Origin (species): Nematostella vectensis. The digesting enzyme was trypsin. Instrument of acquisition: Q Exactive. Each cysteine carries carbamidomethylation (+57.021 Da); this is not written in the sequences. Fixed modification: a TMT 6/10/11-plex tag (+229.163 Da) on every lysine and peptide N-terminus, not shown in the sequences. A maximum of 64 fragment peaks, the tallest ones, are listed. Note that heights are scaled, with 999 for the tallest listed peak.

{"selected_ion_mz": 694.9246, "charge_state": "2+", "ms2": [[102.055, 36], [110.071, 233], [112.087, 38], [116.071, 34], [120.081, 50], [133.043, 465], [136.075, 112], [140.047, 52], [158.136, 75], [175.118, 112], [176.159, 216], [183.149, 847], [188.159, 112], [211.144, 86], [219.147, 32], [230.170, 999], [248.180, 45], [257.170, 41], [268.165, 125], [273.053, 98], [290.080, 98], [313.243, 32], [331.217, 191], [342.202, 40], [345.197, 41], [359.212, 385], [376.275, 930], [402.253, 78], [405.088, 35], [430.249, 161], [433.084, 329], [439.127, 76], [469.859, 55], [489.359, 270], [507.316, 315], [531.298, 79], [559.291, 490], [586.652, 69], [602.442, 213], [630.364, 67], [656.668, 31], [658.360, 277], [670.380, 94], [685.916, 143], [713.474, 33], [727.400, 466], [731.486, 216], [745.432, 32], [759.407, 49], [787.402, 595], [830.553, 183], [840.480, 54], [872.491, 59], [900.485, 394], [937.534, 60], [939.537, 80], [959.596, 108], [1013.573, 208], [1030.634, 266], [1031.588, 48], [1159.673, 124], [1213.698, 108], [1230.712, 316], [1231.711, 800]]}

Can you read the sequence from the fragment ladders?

Precursor m/z 694.9246 at 2+ works out to 1387.835 Da neutral mass.

y series, reading in from the C-terminus, initial value water plus a proton (19.018):
y1 376.275: +357.257 = K(+229.16)
y2 489.359: +113.084 = L/I
y3 602.442: +113.083 = L/I
y4 731.486: +129.044 = E
y5 830.553: +99.067 = V
y6 959.596: +129.043 = E
y7 1030.634: +71.038 = A
Subtract the last y ion from the whole peptide (MH+): 358.21 = E with the terminal +229.16

Series: b; read from: N-terminus; start: a proton (1.007):
b1 359.212: +358.205 = E with the terminal +229.16
b2 430.249: +71.037 = A
b3 559.291: +129.042 = E
b4 658.360: +99.069 = V
b5 787.402: +129.042 = E
b6 900.485: +113.083 = L/I
b7 1013.573: +113.088 = L/I
Gap between the last b ion and the whole peptide (MH+, less water): 357.26 = K(+229.16)

With a calculated mass of 1387.833 Da, EAEVELLK is the matched peptide. These steps cannot tell L from I.

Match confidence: 0.99
Annotated peaks: 102.06 immonium E, 230.17 intact tag, 331.22 a1, 342.20 internal-VEL, 359.21 b1, 376.28 y1, 402.25 a2, 430.25 b2, 489.36 y2, 531.30 a3, 559.29 b3, 602.44 y3, 630.36 a4, 658.36 b4, 685.92 parent-H2O^2, 713.47 y4-H2O, 731.49 y4, 759.41 a5, 787.40 b5, 830.55 y5, 872.49 a6, 900.49 b6, 959.60 y6, 1013.57 b7, 1030.63 y7